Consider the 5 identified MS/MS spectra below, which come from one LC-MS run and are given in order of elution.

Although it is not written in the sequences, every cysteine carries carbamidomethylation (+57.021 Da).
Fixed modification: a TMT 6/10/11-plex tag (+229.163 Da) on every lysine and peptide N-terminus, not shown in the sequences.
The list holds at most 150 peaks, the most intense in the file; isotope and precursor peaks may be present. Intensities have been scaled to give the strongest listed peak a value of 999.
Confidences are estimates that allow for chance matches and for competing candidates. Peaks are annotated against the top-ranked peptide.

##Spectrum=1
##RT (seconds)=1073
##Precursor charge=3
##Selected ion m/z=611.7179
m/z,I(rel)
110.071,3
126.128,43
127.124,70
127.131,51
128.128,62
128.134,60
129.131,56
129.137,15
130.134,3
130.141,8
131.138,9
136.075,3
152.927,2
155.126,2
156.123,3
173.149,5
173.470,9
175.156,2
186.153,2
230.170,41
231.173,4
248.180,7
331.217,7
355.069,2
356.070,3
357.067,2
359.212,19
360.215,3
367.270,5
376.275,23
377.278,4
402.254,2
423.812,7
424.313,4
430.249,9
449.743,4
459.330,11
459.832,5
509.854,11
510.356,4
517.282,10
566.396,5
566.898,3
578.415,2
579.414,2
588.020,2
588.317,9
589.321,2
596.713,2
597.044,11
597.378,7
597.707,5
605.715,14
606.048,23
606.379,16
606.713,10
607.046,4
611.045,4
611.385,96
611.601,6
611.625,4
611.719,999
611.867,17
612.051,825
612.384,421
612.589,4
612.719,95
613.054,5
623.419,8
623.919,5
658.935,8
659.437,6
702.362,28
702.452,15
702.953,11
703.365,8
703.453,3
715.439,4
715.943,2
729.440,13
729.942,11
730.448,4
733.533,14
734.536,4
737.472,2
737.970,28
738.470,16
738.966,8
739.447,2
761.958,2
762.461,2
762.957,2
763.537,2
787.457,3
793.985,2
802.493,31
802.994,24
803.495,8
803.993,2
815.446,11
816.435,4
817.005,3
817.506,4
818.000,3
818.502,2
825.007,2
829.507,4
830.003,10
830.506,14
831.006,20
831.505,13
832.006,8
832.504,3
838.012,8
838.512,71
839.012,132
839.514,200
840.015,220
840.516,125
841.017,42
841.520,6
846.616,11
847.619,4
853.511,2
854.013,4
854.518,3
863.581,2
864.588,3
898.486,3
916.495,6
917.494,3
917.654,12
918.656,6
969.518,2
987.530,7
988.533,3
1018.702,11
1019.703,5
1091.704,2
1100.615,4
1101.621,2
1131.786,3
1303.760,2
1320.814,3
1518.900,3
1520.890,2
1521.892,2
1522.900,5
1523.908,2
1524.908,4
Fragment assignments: 376.275 y1+; 733.533 y2+; 367.270 y2++; 846.616 y3+; 423.812 y3++; 917.654 y4+; 459.330 y4++; 1018.702 y5+; 509.854 y5++; 1131.786 y6+; 566.396 y6++; 623.419 y7++; 658.935 y8++; 702.452 y9++; 737.970 y10++; 359.212 b1+; 430.249 b2+; 517.282 b3+; 588.317 b4+; 702.362 b5+; 815.446 b6+; 916.495 b7+; 987.530 b8+; 1100.615 b9+; 729.440 b10++; 898.486 b7-H2O+; 969.518 b8-H2O+; 331.217 a1+; 402.254 a2+; 605.715 prec-H2O+++; 606.048 prec-NH3+++; 611.719 prec+++; 230.170 whole tag; 126.128 reporter; 127.124 reporter; 127.131 reporter; 128.128 reporter; 128.134 reporter; 129.131 reporter; 129.137 reporter; 130.134 reporter; 130.141 reporter; 131.138 reporter; 231.173 whole tag isotope; 360.215 b1+ isotope; 377.278 y1+ isotope; 424.313 y3++ isotope; 459.832 y4++ isotope; 510.356 y5++ isotope; 566.898 y6++ isotope; 589.321 b4+ isotope; 606.379 prec-NH3+++ isotope; 606.713 prec-NH3+++ 2nd isotope; 607.046 prec-NH3+++ 3rd isotope; 612.051 prec+++ isotope; 612.384 prec+++ 2nd isotope; 612.719 prec+++ 3rd isotope; 623.919 y7++ isotope; 659.437 y8++ isotope; 702.953 y9++ isotope; 703.365 b5+ isotope; 703.453 y9++ 2nd isotope; 729.942 b10++ isotope; 730.448 b10++ 2nd isotope; 734.536 y2+ isotope; 738.470 y10++ isotope; 738.966 y10++ 2nd isotope; 847.619 y3+ isotope; 917.494 b7+ isotope; 918.656 y4+ isotope; 988.533 b8+ isotope; 1019.703 y5+ isotope; 1101.621 b9+ isotope
Call: EASANLTALKK
How sure: 99%
Other candidates: none
Molecular formula: C73[13C]12H148N17[15N]3O23; Mass error: -1.2 ppm; From protein: Nuclear segregation protein (Bfr1)-like protein (CTHT_0030150, G0S3P7); Observed mass: 1832.132 Da

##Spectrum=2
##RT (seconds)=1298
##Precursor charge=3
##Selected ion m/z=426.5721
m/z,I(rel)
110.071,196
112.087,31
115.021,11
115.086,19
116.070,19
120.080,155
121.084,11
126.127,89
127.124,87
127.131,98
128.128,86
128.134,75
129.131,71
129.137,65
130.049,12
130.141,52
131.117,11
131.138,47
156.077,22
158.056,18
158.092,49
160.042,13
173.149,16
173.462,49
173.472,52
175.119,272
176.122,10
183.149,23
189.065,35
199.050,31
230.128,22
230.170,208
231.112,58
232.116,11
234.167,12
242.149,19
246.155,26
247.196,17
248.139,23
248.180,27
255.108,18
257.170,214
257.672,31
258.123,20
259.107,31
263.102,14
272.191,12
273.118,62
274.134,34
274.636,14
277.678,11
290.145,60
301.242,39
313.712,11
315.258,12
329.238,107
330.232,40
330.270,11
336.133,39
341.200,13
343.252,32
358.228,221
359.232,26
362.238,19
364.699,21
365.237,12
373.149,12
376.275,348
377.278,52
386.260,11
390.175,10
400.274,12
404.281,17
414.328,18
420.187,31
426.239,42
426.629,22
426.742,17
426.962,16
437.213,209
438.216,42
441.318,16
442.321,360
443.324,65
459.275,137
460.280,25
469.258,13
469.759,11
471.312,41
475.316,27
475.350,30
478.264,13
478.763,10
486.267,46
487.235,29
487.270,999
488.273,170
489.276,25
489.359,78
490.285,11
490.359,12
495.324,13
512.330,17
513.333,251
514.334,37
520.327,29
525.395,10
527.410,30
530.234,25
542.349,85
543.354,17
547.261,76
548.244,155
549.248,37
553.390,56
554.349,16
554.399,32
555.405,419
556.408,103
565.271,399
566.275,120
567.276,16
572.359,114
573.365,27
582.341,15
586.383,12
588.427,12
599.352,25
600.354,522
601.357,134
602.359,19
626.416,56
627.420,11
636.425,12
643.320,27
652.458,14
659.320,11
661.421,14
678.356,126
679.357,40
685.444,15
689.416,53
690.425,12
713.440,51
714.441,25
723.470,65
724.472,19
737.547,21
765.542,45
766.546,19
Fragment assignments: 175.119 y1+; 290.145 y2+; 437.213 y3+; 565.271 y4+; 678.356 y5+; 358.228 b1+; 487.270 b2+; 600.354 b3+; 713.440 b4+; 158.092 y1-NH3+; 273.118 y2-NH3+; 420.187 y3-NH3+; 547.261 y4-H2O+; 548.244 y4-NH3+; 274.134 y4-H2O++; 469.258 b2-H2O+; 582.341 b3-H2O+; 330.232 a1+; 459.275 a2+; 572.359 a3+; 685.444 a4+; 242.149 int. IQ; 263.102 int. FD; 112.087 immonium R-NH3; 120.080 immonium F; 230.170 whole tag; 126.127 reporter; 127.124 reporter; 127.131 reporter; 128.128 reporter; 128.134 reporter; 129.131 reporter; 129.137 reporter; 130.141 reporter; 131.138 reporter; 121.084 immonium F isotope; 176.122 y1+ isotope; 274.636 y4-H2O++ isotope; 359.232 b1+ isotope; 438.216 y3+ isotope; 460.280 a2+ isotope; 488.273 b2+ isotope; 489.276 b2+ 2nd isotope; 549.248 y4-NH3+ isotope; 566.275 y4+ isotope; 567.276 y4+ 2nd isotope; 573.365 a3+ isotope; 601.357 b3+ isotope; 602.359 b3+ 2nd isotope; 679.357 y5+ isotope; 714.441 b4+ isotope
Call: QELIQFDR
How sure: 99%
Other candidates: none
Molecular formula: C54[13C]4H93N14[15N]O17; Mass error: -2.6 ppm; From protein: 40S ribosomal protein S16-like protein (CTHT_0054540, G0SBR7); Observed mass: 1276.694 Da

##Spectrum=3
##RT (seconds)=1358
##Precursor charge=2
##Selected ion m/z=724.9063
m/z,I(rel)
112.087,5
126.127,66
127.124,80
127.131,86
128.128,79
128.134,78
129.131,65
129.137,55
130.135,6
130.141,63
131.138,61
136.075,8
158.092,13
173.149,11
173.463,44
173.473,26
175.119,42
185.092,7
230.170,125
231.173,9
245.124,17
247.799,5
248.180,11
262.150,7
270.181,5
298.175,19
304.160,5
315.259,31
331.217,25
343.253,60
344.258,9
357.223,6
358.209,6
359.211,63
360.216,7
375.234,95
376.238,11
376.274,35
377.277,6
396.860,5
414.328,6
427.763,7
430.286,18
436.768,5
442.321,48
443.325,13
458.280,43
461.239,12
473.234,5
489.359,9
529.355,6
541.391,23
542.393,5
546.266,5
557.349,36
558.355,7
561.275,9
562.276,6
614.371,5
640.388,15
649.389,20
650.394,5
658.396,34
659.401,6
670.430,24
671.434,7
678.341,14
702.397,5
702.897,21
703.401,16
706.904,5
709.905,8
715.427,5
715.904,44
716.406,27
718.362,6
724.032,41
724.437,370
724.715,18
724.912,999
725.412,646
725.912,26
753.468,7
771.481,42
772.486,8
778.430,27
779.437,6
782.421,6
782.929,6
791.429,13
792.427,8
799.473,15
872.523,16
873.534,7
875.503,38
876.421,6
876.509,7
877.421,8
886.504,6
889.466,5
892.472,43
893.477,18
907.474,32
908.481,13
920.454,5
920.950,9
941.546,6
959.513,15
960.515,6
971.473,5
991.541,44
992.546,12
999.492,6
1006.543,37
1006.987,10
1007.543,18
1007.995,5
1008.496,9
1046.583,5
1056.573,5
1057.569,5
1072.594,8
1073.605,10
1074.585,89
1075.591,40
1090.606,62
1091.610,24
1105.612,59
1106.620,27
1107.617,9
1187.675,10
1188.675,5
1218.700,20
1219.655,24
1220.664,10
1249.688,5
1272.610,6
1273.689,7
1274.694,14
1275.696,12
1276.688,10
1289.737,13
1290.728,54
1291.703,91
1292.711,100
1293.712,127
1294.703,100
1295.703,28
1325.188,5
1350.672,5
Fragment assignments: 175.119 y1+; 262.150 y2+; 375.234 y3+; 678.341 y6+; 791.429 y7+; 892.472 y8+; 991.541 y9+; 1090.606 y10+; 359.211 b1+; 458.280 b2+; 557.349 b3+; 658.396 b4+; 771.481 b5+; 872.523 b6+; 1074.585 b8+; 1187.675 b9+; 1274.694 b10+; 158.092 y1-NH3+; 245.124 y2-NH3+; 357.223 y3-H2O+; 358.209 y3-NH3+; 473.234 y4-NH3+; 1072.594 y10-H2O+; 640.388 b4-H2O+; 753.468 b5-H2O+; 941.546 b7-H2O+; 1056.573 b8-H2O+; 331.217 a1+; 430.286 a2+; 529.355 a3+; 715.904 prec-H2O++; 724.912 prec++; 112.087 immonium R-NH3; 230.170 whole tag; 126.127 reporter; 127.124 reporter; 127.131 reporter; 128.128 reporter; 128.134 reporter; 129.131 reporter; 129.137 reporter; 130.135 reporter; 130.141 reporter; 131.138 reporter; 231.173 whole tag isotope; 360.216 b1+ isotope; 376.238 y3+ isotope; 558.355 b3+ isotope; 659.401 b4+ isotope; 716.406 prec-H2O++ isotope; 725.412 prec++ isotope; 725.912 prec++ 2nd isotope; 772.486 b5+ isotope; 792.427 y7+ isotope; 873.534 b6+ isotope; 893.477 y8+ isotope; 992.546 y9+ isotope; 1057.569 b8-H2O+ isotope; 1073.605 y10-H2O+ isotope; 1075.591 b8+ isotope; 1091.610 y10+ isotope; 1188.675 b9+ isotope; 1275.696 b10+ isotope
Call: EVVTLTSDLSR
How sure: 90%
Other candidates: none
Molecular formula: C59[13C]4H110N15[15N]O22; Mass error: -7.2 ppm; From protein: Uncharacterized protein (CTHT_0014990, G0S1V7); Observed mass: 1447.798 Da
Probably mixed in: IVVEECLK, charge 2, m/z 724.43; its peaks: 376.274 y1+; 442.321 b2+; 489.359 y2+; 541.391 b3+; 649.389 y3+; 670.430 b4+; 778.430 y4+; 799.473 b5+; 907.474 y5+; 1006.543 y6+; 1105.612 y7+

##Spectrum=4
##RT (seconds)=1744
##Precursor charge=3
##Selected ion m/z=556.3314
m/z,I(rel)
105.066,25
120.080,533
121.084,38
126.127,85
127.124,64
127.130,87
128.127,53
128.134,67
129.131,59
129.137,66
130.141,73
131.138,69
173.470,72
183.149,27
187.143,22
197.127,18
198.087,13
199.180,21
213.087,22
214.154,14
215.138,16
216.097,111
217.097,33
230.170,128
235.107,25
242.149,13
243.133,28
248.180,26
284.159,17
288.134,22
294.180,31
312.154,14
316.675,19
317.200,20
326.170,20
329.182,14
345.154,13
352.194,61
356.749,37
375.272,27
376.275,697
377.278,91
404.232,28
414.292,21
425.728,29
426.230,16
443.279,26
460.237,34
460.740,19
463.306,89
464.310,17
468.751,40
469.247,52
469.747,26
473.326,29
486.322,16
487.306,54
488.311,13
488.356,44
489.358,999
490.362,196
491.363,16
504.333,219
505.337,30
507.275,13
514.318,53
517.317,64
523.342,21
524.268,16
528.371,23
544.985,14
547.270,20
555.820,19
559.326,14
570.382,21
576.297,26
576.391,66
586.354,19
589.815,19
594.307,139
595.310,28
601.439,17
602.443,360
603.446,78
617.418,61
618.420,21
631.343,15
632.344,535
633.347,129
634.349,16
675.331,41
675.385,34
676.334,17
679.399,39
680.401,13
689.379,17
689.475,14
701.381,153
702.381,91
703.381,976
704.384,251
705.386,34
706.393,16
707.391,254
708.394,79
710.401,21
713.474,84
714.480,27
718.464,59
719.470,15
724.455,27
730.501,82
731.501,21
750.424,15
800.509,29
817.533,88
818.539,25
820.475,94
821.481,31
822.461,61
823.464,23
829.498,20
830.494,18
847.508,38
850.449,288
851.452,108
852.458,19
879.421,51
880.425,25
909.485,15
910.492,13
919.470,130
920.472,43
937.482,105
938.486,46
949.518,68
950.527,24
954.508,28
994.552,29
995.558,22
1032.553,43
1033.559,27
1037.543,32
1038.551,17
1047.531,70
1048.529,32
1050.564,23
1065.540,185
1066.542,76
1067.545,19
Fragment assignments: 376.275 y1+; 489.358 y2+; 602.443 y3+; 730.501 y4+; 817.533 y5+; 317.200 b1+; 404.232 b2+; 517.317 b3+; 632.344 b4+; 703.381 b5+; 850.449 b6+; 937.482 b7+; 1065.540 b8+; 713.474 y4-NH3+; 800.509 y5-NH3+; 919.470 b7-H2O+; 1047.531 b8-H2O+; 675.385 a5+; 909.485 a7+; 1037.543 a8+; 198.087 int. SQ-H2O; 214.154 int. QI-CO; 216.097 int. SQ; 217.097 int. FS-H2O; 235.107 int. FS; 242.149 int. QI; 329.182 int. SQI; 120.080 immonium F; 230.170 whole tag; 126.127 reporter; 127.124 reporter; 127.130 reporter; 128.127 reporter; 128.134 reporter; 129.131 reporter; 129.137 reporter; 130.141 reporter; 131.138 reporter; 121.084 immonium F isotope; 377.278 y1+ isotope; 490.362 y2+ isotope; 491.363 y2+ 2nd isotope; 603.446 y3+ isotope; 633.347 b4+ isotope; 634.349 b4+ 2nd isotope; 704.384 b5+ isotope; 705.386 b5+ 2nd isotope; 706.393 b5+ 3rd isotope; 714.480 y4-NH3+ isotope; 731.501 y4+ isotope; 818.539 y5+ isotope; 851.452 b6+ isotope; 852.458 b6+ 2nd isotope; 910.492 a7+ isotope; 920.472 b7-H2O+ isotope; 938.486 b7+ isotope; 1038.551 a8+ isotope; 1048.529 b8-H2O+ isotope; 1066.542 b8+ isotope; 1067.545 b8+ 2nd isotope
Call: SSIDAFSQIIK
How sure: 99%
Other candidates: none
Molecular formula: C70[13C]8H129N15[15N]2O22; Mass error: +1.0 ppm; From protein: ADP/ATP translocase (CTHT_0015330, G0S1Y8); Observed mass: 1665.972 Da

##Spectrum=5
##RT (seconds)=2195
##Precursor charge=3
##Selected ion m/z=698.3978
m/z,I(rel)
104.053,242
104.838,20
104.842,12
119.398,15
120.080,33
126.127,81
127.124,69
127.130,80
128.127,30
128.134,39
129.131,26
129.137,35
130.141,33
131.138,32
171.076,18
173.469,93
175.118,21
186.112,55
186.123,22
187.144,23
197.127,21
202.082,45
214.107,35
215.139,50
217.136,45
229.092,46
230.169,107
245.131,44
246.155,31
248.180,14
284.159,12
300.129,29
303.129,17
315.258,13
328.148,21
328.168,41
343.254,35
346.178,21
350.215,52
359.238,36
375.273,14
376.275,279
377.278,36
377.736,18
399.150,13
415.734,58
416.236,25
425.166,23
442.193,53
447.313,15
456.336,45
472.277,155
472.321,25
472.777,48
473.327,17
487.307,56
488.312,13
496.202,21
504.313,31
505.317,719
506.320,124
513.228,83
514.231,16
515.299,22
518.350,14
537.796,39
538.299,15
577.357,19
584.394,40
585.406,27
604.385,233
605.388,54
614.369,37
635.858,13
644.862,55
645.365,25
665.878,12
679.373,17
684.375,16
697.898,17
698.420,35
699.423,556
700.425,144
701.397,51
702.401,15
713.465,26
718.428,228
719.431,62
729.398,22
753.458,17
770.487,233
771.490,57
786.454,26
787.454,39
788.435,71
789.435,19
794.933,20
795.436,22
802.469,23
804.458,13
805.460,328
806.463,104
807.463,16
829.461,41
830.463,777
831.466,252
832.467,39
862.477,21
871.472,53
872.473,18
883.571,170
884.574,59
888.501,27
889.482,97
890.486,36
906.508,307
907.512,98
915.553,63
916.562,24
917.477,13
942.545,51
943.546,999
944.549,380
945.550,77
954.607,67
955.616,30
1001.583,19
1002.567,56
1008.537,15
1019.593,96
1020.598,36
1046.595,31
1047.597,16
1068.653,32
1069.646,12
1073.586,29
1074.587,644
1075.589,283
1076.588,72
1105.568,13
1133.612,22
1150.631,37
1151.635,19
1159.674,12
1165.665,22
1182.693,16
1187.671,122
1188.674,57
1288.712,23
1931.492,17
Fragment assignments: 376.275 y1+; 505.317 y2+; 604.385 y3+; 718.428 y4+; 805.460 y5+; 906.508 y6+; 1019.593 y7+; 1150.631 y8+; 343.254 b1+; 456.336 b2+; 584.394 b3+; 830.463 b5+; 943.546 b6+; 1074.587 b7+; 1187.671 b8+; 1288.712 b9+; 487.307 y2-H2O+; 701.397 y4-NH3+; 787.454 y5-H2O+; 788.435 y5-NH3+; 888.501 y6-H2O+; 889.482 y6-NH3+; 1001.583 y7-H2O+; 1002.567 y7-NH3+; 1133.612 y8-NH3+; 315.258 a1+; 802.469 a5+; 915.553 a6+; 1046.595 a7+; 1159.674 a8+; 187.144 int. LT-CO; 197.127 int. LT-H2O; 202.082 int. SN; 215.139 int. LT; 217.136 int. ML-CO; 245.131 int. ML; 303.129 int. TSN; 328.168 int. MLT-H2O; 346.178 int. MLT; 104.053 immonium M; 230.169 whole tag; 126.127 reporter; 127.124 reporter; 127.130 reporter; 128.127 reporter; 128.134 reporter; 129.131 reporter; 129.137 reporter; 130.141 reporter; 131.138 reporter; 377.278 y1+ isotope; 488.312 y2-H2O+ isotope; 506.320 y2+ isotope; 605.388 y3+ isotope; 702.401 y4-NH3+ isotope; 719.431 y4+ isotope; 789.435 y5-NH3+ isotope; 806.463 y5+ isotope; 807.463 y5+ 2nd isotope; 831.466 b5+ isotope; 832.467 b5+ 2nd isotope; 890.486 y6-NH3+ isotope; 907.512 y6+ isotope; 916.562 a6+ isotope; 944.549 b6+ isotope; 945.550 b6+ 2nd isotope; 1020.598 y7+ isotope; 1047.597 a7+ isotope; 1075.589 b7+ isotope; 1076.588 b7+ 2nd isotope; 1151.635 y8+ isotope; 1188.674 b8+ isotope
Call: ILQDMLMLTSNVEK
How sure: 99%
Other candidates: none
Molecular formula: C86[13C]8H163N19[15N]2O27S2; Mass error: +1.8 ppm; From protein: Carboxypeptidase (CTHT_0063260, G0SEC5); Observed mass: 2092.172 Da

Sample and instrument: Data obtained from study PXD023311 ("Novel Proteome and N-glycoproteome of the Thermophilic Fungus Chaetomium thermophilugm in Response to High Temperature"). The sample is from Thermochaetoides thermophila. Sample details: strain: CGMCC 3.17990; material: mycelium; medium: CCM medium; time: 3 days growth; temperature: 30, 50 and 55 °C mixed in one TMT set; fraction: 16. Enzyme used for proteolysis: trypsin. Fragmentation: HCD; instrument: Q Exactive Plus.